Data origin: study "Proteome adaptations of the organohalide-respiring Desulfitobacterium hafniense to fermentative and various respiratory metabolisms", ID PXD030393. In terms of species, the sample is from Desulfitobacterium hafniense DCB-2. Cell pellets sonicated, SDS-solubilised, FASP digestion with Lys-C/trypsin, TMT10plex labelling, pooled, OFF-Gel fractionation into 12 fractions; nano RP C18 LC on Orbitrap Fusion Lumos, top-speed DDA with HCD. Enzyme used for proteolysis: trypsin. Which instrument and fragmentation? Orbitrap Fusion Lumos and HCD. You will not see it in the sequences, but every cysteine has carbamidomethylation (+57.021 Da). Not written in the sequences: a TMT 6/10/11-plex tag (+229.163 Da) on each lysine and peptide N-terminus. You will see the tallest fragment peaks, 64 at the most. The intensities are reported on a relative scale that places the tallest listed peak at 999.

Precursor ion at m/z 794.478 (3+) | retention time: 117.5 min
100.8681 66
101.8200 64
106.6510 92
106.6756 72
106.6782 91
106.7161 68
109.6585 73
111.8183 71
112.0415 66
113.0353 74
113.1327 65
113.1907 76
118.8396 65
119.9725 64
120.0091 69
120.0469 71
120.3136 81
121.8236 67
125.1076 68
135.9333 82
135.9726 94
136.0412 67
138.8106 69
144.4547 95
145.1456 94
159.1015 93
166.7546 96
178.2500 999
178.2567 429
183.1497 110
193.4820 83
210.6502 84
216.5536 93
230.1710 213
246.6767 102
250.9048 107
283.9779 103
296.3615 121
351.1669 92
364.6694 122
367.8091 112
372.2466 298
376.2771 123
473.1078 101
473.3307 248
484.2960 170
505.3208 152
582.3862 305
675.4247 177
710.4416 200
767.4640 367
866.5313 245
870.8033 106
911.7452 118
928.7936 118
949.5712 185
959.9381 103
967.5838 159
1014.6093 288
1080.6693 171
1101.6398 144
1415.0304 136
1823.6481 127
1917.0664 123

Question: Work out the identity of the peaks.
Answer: 376.2771 = y1 +K, 505.3208 = y2 +E, 675.4247 = y4 +AV, 1014.6093 = y7 +PLE, 1101.6398 = y8 +S, 372.2466 = b2 +AA, 582.3862 = b4 +PI, 710.4416 = b5 +Q, 767.4640 = b6 +G, 866.5313 = b7 +V, 967.5838 = b8 +T, 1080.6693 = b9 +L, 949.5712 = b8-H2O, 230.1710 = tag ion

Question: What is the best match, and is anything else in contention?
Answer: AAPIQGVTLLSSPLEAVEK - almost certain

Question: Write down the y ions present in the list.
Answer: y1, y2, y4, y7 and y8.

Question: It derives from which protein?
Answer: Dipicolinic acid synthetase, A subunit (Dhaf_3662, B8FQZ2), residues 41 to 59.

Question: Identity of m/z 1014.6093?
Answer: m/z 1014.6093 = y7; the last 7 residues (PLEAVEK), charge 1+.

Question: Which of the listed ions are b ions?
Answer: b2, b4, b5, b6, b7, b8 and b9.